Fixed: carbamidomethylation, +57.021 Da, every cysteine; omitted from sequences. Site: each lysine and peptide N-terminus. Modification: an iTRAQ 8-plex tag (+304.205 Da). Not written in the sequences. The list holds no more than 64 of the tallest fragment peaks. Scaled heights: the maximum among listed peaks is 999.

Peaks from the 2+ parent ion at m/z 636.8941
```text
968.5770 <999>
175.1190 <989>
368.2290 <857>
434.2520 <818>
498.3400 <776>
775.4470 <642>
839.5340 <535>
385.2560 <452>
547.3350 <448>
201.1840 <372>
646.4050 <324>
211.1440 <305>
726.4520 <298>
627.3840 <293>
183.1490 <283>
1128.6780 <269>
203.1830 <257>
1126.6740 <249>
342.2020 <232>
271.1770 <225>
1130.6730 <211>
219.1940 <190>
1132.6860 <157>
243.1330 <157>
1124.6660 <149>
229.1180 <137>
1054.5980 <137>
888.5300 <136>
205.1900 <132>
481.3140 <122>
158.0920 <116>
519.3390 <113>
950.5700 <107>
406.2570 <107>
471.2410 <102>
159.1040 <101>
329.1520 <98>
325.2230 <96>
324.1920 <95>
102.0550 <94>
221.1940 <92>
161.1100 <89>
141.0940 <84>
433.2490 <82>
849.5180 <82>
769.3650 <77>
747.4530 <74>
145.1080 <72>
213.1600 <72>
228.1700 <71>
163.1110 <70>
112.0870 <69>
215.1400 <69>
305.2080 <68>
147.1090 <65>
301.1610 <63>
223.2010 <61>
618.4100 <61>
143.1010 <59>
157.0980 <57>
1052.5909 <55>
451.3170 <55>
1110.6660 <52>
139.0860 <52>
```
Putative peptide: ELVELPLR (near certain)
Modified residues: only the fixed ones
Elemental formula: C51[13C]7H101N14[15N]O16
Precursor error: -1.5 ppm
Intensity explained: 64%
Backbone bonds with an ion: 6 of 7
Measured neutral mass: 1271.774 Da
Order taken from the database: P6-L7
What each peak is: y1 (175.12), y3 (385.26), y4 (498.34), y5 (627.38), y6 (726.45), y7 (839.53), b1 (434.25), b2 (547.34), b3 (646.41), b4 (775.45), b5 (888.53), y1-NH3 (158.09), y2-NH3 (271.18), y3-NH3 (368.23), y4-NH3 (481.31), a1 (406.26), a2 (519.34), a3 (618.41), a4 (747.45), int(LP-CO) (183.15), int(LP) (211.14), int(LV) (213.16), int(EL-CO) (215.14), int(VE) (229.12), int(EL) (243.13), int(LVE-H2O) (324.19), int(LVE) (342.20), imm E (102.06), imm R-NH3 (112.09)

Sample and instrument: Taxonomy: Phaeodactylum tricornutum. Experimental condition: material: cells. Proteins were subjected to digestion with trypsin. Spectra from LTQ Orbitrap Velos.